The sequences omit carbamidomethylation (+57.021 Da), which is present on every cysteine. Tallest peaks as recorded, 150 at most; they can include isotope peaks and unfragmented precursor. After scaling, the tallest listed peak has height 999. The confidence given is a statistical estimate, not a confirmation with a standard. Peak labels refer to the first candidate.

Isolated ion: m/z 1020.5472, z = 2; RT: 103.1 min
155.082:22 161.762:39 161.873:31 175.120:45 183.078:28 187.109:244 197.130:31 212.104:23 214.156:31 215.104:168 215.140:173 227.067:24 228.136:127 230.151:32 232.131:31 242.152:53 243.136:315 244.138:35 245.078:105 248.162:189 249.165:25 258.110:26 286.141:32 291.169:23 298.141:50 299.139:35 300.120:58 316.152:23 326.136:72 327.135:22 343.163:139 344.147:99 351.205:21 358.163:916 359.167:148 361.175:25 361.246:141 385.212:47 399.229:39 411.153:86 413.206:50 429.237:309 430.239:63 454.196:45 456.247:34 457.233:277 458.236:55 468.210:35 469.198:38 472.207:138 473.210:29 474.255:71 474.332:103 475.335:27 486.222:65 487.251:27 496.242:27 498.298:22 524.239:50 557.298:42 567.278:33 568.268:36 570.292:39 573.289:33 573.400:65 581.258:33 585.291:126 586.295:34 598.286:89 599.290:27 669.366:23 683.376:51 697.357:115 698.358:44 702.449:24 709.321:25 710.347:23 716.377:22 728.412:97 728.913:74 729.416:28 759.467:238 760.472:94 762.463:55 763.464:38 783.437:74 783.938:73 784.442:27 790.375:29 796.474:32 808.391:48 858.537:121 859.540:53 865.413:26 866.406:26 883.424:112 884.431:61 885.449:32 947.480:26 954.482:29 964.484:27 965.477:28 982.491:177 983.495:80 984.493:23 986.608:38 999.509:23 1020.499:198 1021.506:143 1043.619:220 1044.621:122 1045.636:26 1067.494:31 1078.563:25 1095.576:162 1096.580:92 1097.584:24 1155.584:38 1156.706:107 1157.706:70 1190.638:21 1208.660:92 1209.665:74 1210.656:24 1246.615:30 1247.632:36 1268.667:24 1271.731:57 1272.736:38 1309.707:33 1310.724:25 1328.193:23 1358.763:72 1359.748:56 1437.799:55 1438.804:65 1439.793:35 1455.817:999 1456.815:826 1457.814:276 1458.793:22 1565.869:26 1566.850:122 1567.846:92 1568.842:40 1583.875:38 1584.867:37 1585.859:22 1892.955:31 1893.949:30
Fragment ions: 248.16 y2, 361.25 y3, 474.33 y4, 573.40 y5, 702.45 y6, 759.47 y7, 858.54 y8, 1043.62 y10, 1156.71 y11, 1271.73 y12, 1358.76 y13, 1455.82 y14, 728.41 y14²⁺, 1583.88 y15, 243.14 b2, 358.16 b3, 457.23 b4, 585.29 b5, 230.15 y2-H2O, 1437.80 y14-H2O, 1565.87 y15-H2O, 1566.85 y15-NH3, 783.44 y15-H2O²⁺, 567.28 b5-H2O, 568.27 b5-NH3, 215.14 a2, 429.24 a4, 557.30 a5, 187.11 internal DV-CO, 215.10 internal DV, 227.07 internal ED-H2O, 228.14 internal VQ, 245.08 internal ED, 286.14 internal DLG, 298.14 internal SDL-H2O, 300.12 internal PSD, 316.15 internal SDL, 326.14 internal EDV-H2O, 343.16 internal DVQ, 344.15 internal EDV, 385.21 internal VGEV, 399.23 internal GEVI, 413.21 internal PSDL, 472.21 internal EDVQ, 598.29 internal PSDLGQ, 244.14 b2 13C, 249.17 y2 13C, 327.14 internal EDV-H2O 13C, 359.17 b3 13C, 430.24 a4 13C, 458.24 b4 13C, 473.21 internal EDVQ 13C, 475.34 y4 13C, 586.30 b5 13C, 599.29 internal PSDLGQ 13C, 728.91 y14²⁺ 13C, 729.42 y14²⁺ 13C2, 760.47 y7 13C, 783.94 y15-H2O²⁺ 13C, 784.44 y15-H2O²⁺ 13C2, 859.54 y8 13C, 1044.62 y10 13C, 1157.71 y11 13C, 1272.74 y12 13C, 1438.80 y14-H2O 13C, 1456.82 y14 13C, 1457.81 y14 13C2, 1567.85 y15-NH3 13C, 1568.84 y15-NH3 13C2, 1584.87 y15 13C, 1585.86 y15 13C2
Likeliest peptide: IEDVQPSDLGQVGEVIITK
Confidence: probable, 90%
Modified residues: none
Monoisotopic mass: 2039.0787 Da
Precursor mass error: +0.6 ppm
Explained intensity: 71%
Bonds covered: 15 of 18
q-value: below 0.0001
Source protein: Heat shock protein 60 (101741707, A0A8R2AFV9)
Residues: 332-350
Species: Bombyx mori
Measured neutral mass: 2039.080 Da

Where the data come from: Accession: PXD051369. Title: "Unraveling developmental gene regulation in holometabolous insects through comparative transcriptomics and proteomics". The specimen is from Bombyx mori. Sample conditions: material: whole animal; time: egg, freshly laid (white); stage: egg. The peptides result from digestion with trypsin. These are HCD spectra acquired on Orbitrap Exploris 480.